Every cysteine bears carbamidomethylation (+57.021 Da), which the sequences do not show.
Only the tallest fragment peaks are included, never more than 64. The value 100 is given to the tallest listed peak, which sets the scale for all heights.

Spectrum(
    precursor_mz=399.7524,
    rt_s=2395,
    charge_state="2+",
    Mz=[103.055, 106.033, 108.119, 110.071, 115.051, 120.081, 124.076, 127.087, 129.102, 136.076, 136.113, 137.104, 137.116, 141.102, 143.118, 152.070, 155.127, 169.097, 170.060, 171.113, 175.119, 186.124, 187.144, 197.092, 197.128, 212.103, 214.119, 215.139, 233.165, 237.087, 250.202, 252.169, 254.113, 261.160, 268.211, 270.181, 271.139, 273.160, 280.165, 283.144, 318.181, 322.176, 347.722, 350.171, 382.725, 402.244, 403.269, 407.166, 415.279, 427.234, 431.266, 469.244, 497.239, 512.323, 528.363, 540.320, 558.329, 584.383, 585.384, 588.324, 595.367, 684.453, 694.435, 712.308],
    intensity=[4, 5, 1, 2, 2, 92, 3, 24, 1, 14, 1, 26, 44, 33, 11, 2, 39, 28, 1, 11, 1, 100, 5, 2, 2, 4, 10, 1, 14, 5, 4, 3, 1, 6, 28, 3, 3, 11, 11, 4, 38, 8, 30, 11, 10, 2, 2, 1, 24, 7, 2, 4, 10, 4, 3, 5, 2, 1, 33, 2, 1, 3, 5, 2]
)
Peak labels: y(1)+ at 155.127, y(2)+ at 268.211, y(3)+ at 415.279, y(4)+ at 528.363, y(5)+ at 585.384, y(6)+ at 684.453, b(2)+ at 214.119, b(3)+ at 271.139, y(1)-H2O+ at 137.116, y(2)-H2O+ at 250.202, b(2)-NH3+ at 197.092, b(3)-NH3+ at 254.113, a(2)+ at 186.124, GI-CO internal at 143.118, GI internal at 171.113, IF-CO internal at 233.165, IF internal at 261.160, VGI internal at 270.181, GIF internal at 318.181, GIFL internal at 431.266, F immonium at 120.081
Leading candidate: NVGIFLK[Label:13C(6)15N(2)] (prob. 0.99)
Elemental formula: C32[13C]6H63N7[15N]2O9; Monoisotopic mass: 797.4891 Da; Cleavages seen: 6 of 6; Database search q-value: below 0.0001; Residues the ladder does not order: none

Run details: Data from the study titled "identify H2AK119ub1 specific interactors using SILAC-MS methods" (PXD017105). Sample: Homo sapiens. Recorded for this sample: strain: HEK293T; material: nuclear extract pull-down; extract: mononucleosome pull-down, in-gel digest; bait: H2AK119ub1 mononucleosome and unmodified H2A mononucleosome mixed. Enzyme used for proteolysis: trypsin. Instrument = Q Exactive; fragmentation = HCD.